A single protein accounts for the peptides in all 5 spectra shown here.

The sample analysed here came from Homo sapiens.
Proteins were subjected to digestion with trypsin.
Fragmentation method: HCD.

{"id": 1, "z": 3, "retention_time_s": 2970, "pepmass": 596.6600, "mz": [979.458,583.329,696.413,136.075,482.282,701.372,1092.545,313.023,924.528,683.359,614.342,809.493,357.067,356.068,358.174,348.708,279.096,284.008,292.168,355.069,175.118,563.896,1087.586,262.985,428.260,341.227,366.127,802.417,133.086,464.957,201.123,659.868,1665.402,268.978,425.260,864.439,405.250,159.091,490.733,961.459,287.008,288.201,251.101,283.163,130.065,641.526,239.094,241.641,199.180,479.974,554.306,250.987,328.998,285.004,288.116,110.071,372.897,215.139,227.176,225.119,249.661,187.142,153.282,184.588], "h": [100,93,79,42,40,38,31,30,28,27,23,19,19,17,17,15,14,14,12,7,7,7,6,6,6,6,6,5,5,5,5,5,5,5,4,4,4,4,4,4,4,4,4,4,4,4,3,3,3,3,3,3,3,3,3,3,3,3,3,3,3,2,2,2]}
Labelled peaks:
m/z 175.118: y1
m/z 288.201: y2
m/z 425.260: y3
m/z 482.282: y4
m/z 241.641: y4^2
m/z 583.329: y5
m/z 292.168: y5^2
m/z 696.413: y6
m/z 348.708: y6^2
m/z 809.493: y7
m/z 405.250: y7^2
m/z 924.528: y8
m/z 1087.586: y9
m/z 341.227: b3
m/z 428.260: b4
m/z 614.342: b5
m/z 701.372: b6
m/z 864.439: b7
m/z 979.458: b8
m/z 1092.545: b9
m/z 283.163: y5-H2O^2
m/z 683.359: b6-H2O
m/z 961.459: b8-H2O
m/z 187.142: int LT-CO
m/z 199.180: int IL-CO
m/z 201.123: int LS
m/z 215.139: int LT
m/z 227.176: int IL
m/z 251.101: int SY
m/z 279.096: int YD
m/z 366.127: int SYD
m/z 110.071: Imm-H
m/z 136.075: Imm-Y
m/z 159.091: Imm-W
Sequence: RALSWSYDILTGHIR (confidence 0.90)

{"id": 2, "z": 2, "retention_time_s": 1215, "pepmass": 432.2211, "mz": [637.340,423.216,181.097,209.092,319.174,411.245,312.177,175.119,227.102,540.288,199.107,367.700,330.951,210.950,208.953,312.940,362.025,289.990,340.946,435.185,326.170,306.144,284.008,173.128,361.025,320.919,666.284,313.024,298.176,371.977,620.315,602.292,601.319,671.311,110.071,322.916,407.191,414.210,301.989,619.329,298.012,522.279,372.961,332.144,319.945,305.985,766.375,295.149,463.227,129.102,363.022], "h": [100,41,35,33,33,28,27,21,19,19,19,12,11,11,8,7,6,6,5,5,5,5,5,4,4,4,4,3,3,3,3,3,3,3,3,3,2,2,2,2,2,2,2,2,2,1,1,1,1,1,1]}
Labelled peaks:
m/z 175.119: y1
m/z 312.177: y2
m/z 411.245: y3
m/z 540.288: y4
m/z 637.340: y5
m/z 319.174: y5^2
m/z 367.700: y6^2
m/z 227.102: b2
m/z 295.149: y2-NH3
m/z 522.279: y4-H2O
m/z 619.329: y5-H2O
m/z 620.315: y5-NH3
m/z 209.092: b2-H2O
m/z 306.144: b3-H2O
m/z 435.185: b4-H2O
m/z 671.311: b6-H2O
m/z 199.107: a2
m/z 423.216: prec-H2O^2
m/z 326.170: int PEV
m/z 463.227: int PEVH
m/z 110.071: Imm-H
Sequence: EPPEVHR (confidence 0.99)

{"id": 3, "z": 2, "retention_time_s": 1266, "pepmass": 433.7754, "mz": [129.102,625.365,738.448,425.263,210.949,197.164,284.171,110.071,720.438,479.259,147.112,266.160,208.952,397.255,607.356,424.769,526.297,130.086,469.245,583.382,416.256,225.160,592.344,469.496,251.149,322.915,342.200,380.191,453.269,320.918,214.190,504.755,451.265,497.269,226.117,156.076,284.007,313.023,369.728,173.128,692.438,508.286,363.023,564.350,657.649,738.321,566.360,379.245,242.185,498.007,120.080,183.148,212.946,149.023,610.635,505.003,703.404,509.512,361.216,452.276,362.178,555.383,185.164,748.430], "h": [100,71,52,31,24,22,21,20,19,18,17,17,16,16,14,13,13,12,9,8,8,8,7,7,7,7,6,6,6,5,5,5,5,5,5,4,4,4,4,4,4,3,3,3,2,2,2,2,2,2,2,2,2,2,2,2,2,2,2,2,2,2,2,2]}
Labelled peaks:
m/z 147.112: y1
m/z 284.171: y2
m/z 397.255: y3
m/z 526.297: y4
m/z 625.365: y5
m/z 738.448: y6
m/z 369.728: y6^2
m/z 242.185: b2
m/z 583.382: b5
m/z 720.438: b6
m/z 129.102: y1-H2O
m/z 130.086: y1-NH3
m/z 266.160: y2-H2O
m/z 379.245: y3-H2O
m/z 508.286: y4-H2O
m/z 607.356: y5-H2O
m/z 361.216: y6-NH3^2
m/z 225.160: b2-NH3
m/z 453.269: b4-NH3
m/z 214.190: a2
m/z 555.383: a5
m/z 424.769: prec-H2O^2
m/z 425.263: prec-NH3^2
m/z 251.149: int IH
m/z 342.200: int IVE
m/z 362.178: int EIH-H2O
m/z 380.191: int EIH
m/z 479.259: int VEIH
m/z 110.071: Imm-H
Sequence: KIVEIHK (confidence 0.99)

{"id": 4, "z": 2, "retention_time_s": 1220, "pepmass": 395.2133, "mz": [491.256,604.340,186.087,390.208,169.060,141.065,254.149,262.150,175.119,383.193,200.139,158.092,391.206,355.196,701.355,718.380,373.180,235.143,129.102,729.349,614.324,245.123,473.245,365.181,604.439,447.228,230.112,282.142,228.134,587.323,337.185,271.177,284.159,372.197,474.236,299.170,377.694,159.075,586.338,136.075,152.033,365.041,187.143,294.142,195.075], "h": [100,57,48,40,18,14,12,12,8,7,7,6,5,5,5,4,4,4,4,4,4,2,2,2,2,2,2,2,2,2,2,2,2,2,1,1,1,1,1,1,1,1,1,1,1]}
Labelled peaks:
m/z 175.119: y1
m/z 262.150: y2
m/z 390.208: y3
m/z 491.256: y4
m/z 604.340: y5
m/z 718.380: y6
m/z 186.087: b2
m/z 299.170: b3
m/z 245.123: y2-NH3
m/z 372.197: y3-H2O
m/z 373.180: y3-NH3
m/z 473.245: y4-H2O
m/z 701.355: y6-NH3
m/z 169.060: b2-NH3
m/z 282.142: b3-NH3
m/z 383.193: b4-NH3
m/z 158.092: a2
m/z 271.177: a3
m/z 200.139: int NI-CO
m/z 228.134: int NI
m/z 230.112: int TQ
Sequence: ANITQSR (confidence 0.99)

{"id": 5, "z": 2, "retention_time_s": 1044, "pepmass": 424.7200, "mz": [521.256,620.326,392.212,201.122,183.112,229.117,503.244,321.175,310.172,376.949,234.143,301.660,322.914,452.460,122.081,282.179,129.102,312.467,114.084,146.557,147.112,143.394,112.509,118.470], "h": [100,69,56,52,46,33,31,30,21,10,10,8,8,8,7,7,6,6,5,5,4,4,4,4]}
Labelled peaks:
m/z 147.112: y1
m/z 234.143: y2
m/z 321.175: y3
m/z 392.212: y4
m/z 521.256: y5
m/z 620.326: y6
m/z 229.117: b2
m/z 129.102: y1-H2O
m/z 503.244: y5-H2O
m/z 301.660: y6-H2O^2
m/z 310.172: b3-H2O
m/z 201.122: a2
Sequence: EVVEASSK (confidence 0.99)

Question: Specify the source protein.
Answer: FERM domain-containing protein 3 (FRMD3, A2A2Y4).

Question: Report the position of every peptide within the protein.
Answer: KIVEIHK (189-195), EVVEASSK (340-347), EPPEVHR (351-357), ANITQSR (358-364), RALSWSYDILTGHIR (506-520).

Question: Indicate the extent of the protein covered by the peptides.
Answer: 44 of its 597 residues (7%).